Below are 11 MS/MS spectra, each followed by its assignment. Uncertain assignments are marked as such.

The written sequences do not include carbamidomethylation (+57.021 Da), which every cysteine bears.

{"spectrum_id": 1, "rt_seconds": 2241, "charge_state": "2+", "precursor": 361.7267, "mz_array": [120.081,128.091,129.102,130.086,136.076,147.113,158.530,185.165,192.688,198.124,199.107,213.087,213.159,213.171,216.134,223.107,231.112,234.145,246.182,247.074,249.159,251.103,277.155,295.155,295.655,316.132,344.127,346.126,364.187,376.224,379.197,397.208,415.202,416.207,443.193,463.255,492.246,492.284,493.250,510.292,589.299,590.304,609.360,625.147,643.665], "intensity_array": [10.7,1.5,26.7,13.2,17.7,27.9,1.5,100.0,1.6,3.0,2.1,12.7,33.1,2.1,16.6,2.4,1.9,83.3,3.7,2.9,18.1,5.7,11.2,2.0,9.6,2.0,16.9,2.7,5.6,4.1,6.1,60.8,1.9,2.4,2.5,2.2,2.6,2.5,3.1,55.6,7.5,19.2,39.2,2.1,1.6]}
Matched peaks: none made
Plausible peptides: unidentified

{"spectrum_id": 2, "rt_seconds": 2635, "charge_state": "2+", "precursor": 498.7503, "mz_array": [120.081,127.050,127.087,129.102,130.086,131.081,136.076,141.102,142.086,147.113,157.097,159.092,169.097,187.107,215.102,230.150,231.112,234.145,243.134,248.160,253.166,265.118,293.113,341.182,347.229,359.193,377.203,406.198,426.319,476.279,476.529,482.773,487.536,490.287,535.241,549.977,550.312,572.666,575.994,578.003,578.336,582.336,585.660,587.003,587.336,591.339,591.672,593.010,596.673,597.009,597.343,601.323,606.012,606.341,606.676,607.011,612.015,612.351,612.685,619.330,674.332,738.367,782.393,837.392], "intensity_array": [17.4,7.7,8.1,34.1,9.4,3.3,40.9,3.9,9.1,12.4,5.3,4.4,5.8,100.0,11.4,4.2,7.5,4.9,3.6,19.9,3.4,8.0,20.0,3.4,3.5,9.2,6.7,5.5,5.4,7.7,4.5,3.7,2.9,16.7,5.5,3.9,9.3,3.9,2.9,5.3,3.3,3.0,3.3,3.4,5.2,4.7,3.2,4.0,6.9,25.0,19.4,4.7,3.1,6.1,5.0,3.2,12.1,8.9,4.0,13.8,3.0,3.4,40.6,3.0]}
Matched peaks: 187.107 = a2 | 136.076 = immonium Y | 782.393 = y6 | 129.102 = y1-18 | 293.113 = internal-YE | 248.160 = y2 | 490.287 = y4 | 619.330 = y5 | 147.113 = y1 | 215.102 = b2 | 130.086 = y1-17 | 359.193 = y3-18 | 265.118 = internal-YE-28 | 377.203 = y3 | 406.198 = internal-YEI | 535.241 = internal-YEIE | 601.323 = y5-18 | 230.150 = y2-18 | 243.134 = internal-EI
Plausible peptides: {"DVYEIETK": "probable, 95%"}
Mods: none
Precursor mass error: +4.9 ppm
Bond coverage: 6 of 7
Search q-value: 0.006
Organism: Trichoplusia ni
Residues the ladder does not order: D1-V2

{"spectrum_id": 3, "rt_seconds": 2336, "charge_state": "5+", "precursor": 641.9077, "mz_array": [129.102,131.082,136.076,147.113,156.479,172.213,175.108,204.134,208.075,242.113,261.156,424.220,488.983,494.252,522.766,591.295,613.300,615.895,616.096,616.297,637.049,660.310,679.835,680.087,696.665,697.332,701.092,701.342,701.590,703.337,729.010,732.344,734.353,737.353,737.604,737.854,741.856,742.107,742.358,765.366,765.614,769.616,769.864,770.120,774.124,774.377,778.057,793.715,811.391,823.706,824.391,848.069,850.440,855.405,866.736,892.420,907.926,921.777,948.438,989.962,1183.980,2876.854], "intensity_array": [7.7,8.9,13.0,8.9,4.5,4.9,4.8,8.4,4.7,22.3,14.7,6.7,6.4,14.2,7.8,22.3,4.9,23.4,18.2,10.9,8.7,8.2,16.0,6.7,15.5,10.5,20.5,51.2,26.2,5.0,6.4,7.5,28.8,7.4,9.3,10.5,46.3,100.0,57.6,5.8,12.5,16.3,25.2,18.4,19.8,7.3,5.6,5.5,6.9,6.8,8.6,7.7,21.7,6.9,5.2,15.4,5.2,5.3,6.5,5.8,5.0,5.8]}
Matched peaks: none made
Plausible peptides: none found

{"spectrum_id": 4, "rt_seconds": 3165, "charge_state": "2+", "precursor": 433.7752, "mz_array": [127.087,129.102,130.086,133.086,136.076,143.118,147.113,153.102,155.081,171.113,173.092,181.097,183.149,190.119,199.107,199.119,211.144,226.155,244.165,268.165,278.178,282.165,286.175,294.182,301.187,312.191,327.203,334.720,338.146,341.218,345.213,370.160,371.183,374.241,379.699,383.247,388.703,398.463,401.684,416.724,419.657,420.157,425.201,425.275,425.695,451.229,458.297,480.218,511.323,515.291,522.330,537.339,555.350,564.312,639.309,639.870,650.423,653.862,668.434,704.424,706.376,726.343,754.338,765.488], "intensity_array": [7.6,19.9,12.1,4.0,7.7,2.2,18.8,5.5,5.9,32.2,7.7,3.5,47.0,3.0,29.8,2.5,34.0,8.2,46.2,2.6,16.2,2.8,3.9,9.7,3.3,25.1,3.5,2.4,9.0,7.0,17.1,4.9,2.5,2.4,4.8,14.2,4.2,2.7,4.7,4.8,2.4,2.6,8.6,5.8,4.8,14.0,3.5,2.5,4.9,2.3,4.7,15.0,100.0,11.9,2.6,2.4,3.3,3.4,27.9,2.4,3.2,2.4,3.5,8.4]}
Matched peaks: none made
Plausible peptides: unknown

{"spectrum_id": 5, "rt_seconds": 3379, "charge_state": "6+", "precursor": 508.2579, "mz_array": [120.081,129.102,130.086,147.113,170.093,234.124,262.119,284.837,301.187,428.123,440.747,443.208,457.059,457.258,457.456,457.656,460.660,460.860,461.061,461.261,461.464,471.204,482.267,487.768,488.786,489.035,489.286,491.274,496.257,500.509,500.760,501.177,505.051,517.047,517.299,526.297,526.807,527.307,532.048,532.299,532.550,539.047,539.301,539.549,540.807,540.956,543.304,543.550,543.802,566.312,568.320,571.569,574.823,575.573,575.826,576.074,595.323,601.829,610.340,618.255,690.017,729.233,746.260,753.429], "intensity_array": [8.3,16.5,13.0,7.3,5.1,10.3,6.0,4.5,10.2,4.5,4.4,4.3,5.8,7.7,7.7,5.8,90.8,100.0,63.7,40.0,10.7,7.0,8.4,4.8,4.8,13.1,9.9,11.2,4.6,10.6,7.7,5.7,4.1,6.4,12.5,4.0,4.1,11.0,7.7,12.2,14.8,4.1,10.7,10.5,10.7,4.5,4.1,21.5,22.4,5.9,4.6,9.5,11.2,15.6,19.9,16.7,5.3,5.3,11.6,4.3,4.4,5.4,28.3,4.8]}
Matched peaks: none made
Plausible peptides: unidentified

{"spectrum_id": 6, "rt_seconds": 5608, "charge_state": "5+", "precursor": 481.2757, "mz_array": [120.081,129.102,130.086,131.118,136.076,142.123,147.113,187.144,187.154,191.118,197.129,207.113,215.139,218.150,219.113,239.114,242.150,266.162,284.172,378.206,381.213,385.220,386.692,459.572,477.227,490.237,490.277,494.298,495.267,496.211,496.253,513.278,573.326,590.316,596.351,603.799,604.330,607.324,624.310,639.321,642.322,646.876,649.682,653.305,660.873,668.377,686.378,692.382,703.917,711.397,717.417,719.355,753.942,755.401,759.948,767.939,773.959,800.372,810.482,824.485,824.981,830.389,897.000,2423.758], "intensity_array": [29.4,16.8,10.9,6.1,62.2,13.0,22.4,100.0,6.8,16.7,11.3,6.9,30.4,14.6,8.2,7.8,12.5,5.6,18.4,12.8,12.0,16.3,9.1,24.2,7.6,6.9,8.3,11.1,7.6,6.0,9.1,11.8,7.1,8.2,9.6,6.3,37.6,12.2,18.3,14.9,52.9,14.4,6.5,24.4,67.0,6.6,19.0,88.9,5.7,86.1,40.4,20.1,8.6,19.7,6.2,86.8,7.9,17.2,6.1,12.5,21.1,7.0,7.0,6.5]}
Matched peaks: 187.144 = a2 | 692.382 = y18^3+ | 767.939 = b14^2+ | 642.322 = y5 | 215.139 = b2 | 147.113 = y1 | 824.981 = b15^2+ isotope | 755.401 = y6 | 284.172 = y2 | 624.310 = y5-18 | 129.102 = y1-18 | 385.220 = y3 | 378.206 = y6^2+ | 824.485 = b15^2+ | 513.278 = y4 | 197.129 = b2-18 | 130.086 = y1-17 | 496.253 = y4-17 | 239.114 = internal-TH | 495.267 = y4-18 | 496.211 = internal-EQTH | 266.162 = y2-18
Plausible peptides: {"ITLPRAEAGQRLVELLEQTHK": "probable, 90%"}
Mods: none
Precursor mass error: -0.8 ppm
Bond coverage: 9 of 20
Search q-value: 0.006
Organism: Trichoplusia ni
Residues the ladder does not order: I1-T2, P4-E14

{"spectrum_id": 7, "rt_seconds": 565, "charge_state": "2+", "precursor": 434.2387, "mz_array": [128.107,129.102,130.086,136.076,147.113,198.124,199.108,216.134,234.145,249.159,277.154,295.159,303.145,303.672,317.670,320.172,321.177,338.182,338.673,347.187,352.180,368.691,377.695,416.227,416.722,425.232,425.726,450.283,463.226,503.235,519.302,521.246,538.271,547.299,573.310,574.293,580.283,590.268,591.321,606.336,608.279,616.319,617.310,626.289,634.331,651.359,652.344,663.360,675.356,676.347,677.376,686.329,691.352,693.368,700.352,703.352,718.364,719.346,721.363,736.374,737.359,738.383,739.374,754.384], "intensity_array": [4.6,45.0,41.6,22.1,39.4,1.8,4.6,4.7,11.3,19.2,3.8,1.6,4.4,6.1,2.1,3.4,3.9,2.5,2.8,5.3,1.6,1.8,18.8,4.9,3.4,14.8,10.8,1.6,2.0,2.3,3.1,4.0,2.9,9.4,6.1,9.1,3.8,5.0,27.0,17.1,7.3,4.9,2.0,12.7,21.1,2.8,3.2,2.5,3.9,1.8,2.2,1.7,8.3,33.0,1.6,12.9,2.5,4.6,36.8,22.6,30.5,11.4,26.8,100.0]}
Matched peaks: none made
Plausible peptides: no peptide assigned

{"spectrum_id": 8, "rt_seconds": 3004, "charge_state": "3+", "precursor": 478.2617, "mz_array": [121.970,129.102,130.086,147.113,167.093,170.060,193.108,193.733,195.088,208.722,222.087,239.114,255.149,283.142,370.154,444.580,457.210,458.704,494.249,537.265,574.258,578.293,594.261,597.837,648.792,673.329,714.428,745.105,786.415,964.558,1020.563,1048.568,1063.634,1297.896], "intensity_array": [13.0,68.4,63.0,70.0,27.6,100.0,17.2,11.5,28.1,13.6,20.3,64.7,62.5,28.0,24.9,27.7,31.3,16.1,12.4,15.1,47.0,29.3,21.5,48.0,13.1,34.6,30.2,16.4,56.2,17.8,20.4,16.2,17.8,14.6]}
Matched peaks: 147.113 = y1 | 129.102 = y1-18 | 239.114 = b2 | 130.086 = y1-17 | 597.837 = y10^2+ | 578.293 = b10-18^2+ | 444.580 = y11^3+ | 370.154 = b3 | 1063.634 = y9 | 964.558 = y8 | 494.249 = b8^2+
Plausible peptides: {"THMVFNRTVSLK": "probable, 90%"}
Mods: none
Precursor mass error: -1.7 ppm
Bond coverage: 6 of 11
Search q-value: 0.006
Organism: Trichoplusia ni
Residues the ladder does not order: F5-T8, V9-L11

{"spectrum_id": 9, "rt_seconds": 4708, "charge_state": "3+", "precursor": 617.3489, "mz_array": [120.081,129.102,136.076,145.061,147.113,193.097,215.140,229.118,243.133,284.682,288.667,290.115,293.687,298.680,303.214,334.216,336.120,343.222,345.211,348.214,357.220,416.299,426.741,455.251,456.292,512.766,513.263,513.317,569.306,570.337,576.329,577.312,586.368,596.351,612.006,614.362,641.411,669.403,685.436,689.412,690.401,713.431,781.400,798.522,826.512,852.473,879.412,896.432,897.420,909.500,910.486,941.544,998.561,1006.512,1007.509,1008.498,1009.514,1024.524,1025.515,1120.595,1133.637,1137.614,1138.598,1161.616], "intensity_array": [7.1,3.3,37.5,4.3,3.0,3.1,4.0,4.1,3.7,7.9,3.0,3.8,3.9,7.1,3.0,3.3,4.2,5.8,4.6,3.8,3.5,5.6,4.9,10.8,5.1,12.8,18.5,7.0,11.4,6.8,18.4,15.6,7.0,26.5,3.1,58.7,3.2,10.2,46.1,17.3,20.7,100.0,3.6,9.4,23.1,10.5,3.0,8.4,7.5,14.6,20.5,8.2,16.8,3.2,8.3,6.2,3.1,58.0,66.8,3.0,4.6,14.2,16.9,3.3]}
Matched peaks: none made
Plausible peptides: no reliable match

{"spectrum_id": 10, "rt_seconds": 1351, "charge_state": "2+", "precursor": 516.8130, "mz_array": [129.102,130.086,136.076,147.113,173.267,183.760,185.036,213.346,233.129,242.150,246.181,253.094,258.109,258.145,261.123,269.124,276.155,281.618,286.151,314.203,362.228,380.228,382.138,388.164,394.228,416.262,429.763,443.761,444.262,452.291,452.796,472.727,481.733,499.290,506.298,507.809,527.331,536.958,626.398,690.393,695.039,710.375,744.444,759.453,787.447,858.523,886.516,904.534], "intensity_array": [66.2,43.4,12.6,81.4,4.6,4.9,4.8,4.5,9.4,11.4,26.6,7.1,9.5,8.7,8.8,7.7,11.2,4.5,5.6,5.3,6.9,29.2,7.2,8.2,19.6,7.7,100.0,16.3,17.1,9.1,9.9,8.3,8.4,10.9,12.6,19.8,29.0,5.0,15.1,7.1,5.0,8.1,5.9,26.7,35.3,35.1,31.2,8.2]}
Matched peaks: none made
Plausible peptides: unidentified

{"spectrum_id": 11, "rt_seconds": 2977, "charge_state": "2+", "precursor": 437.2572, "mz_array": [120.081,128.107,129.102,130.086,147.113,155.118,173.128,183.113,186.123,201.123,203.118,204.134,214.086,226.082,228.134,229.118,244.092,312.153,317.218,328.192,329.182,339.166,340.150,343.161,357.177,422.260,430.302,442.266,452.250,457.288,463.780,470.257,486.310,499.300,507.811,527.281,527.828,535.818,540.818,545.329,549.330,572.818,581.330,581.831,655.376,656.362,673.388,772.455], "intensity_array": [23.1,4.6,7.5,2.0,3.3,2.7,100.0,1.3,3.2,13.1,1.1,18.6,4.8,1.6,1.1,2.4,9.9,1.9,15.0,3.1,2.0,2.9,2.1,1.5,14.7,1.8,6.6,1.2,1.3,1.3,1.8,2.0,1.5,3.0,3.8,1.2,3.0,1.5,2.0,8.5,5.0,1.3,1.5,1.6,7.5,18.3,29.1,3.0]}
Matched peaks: 173.128 = a2 | 673.388 = y6 | 204.134 = y2 | 656.362 = y6-17 | 317.218 = y3 | 357.177 = internal-QDI | 201.123 = b2 | 244.092 = internal-QD | 545.329 = y5 | 655.376 = y6-18 | 129.102 = y1-18 | 430.302 = y4 | 147.113 = y1 | 186.123 = y2-18 | 328.192 = y6-18^2+ | 772.455 = y7 | 229.118 = internal-DI | 329.182 = b3 | 470.257 = internal-QDIL | 130.086 = y1-17 | 312.153 = b3-17 | 343.161 = internal-VQD | 183.113 = b2-18 | 228.134 = internal-VQ
Plausible peptides: {"TVQDILGK": "secure, 99%"}
Mods: none
Precursor mass error: +3.6 ppm
Bond coverage: 7 of 7
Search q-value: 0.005
Organism: Trichoplusia ni
Residues the ladder does not order: none

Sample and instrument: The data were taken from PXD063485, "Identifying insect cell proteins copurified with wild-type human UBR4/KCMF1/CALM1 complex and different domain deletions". The sample under study is from Trichoplusia ni. Recorded for this sample: strain: High Five cells; material: purified recombinant human UBR4/KCMF1/CALM1 complex with copurified insect proteins; extract: HisTrap affinity and size-exclusion purification. The digestion used trypsin. Acquisition: HCD on Orbitrap Exploris 480.